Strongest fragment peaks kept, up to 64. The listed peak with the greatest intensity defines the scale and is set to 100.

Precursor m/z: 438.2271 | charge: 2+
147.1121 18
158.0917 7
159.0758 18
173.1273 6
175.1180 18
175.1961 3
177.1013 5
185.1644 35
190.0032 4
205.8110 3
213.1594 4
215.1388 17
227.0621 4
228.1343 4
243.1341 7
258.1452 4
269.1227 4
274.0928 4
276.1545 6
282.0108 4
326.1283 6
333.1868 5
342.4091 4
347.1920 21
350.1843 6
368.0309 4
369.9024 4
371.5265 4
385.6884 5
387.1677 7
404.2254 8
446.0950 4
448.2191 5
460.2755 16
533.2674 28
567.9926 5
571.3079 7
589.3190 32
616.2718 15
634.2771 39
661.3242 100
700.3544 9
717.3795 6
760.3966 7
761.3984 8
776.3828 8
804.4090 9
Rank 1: ASQEIAEK (tentative); or ASQELAEK (tentative)
Mass alone cannot separate the I and L versions.
Measured neutral mass: 874.440 Da
Fragment ions (first sequence): 147.1121 is y1, 159.0758 is b2, 258.1452 is y2-H2O, 269.1227 is b3-H2O, 276.1545 is y2, 347.1920 is y3, 350.1843 is y6-H2O^2+, 460.2755 is y4, 571.3079 is y5-H2O, 589.3190 is y5, 700.3544 is y6-NH3, 717.3795 is y6, 804.4090 is y7

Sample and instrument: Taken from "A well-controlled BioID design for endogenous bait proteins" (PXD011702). Sample species: Homo sapiens. Experimental condition: strain: HCT116; material: cells; treatment: doxorubicin and biotin; dose: doxorubicin 1 µM; biotin 50 µM; time: 24 h; medium: McCoy's 5A with dialyzed FBS; extract: streptavidin enrichment of biotinylated proteins. Proteins were digested with trypsin. What were the spectra measured on? Q Exactive. Processing: isotope clusters collapsed and converted to charge 1; other peaks left as measured.